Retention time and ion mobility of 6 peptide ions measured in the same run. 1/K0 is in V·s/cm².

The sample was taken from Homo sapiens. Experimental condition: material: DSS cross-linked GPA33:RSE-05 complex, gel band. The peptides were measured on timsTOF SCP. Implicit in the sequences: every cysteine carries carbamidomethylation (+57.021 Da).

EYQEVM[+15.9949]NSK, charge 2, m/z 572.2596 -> 1/K0 0.860, RT 14.3 min
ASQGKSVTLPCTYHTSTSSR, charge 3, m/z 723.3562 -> 1/K0 0.958, RT 27.4 min
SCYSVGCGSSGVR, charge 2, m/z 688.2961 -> 1/K0 0.943, RT 24.0 min
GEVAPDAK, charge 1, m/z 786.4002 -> 1/K0 1.298, RT 13.1 min
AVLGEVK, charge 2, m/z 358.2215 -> 1/K0 0.739, RT 25.3 min
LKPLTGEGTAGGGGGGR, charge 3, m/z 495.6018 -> 1/K0 0.792, RT 22.4 min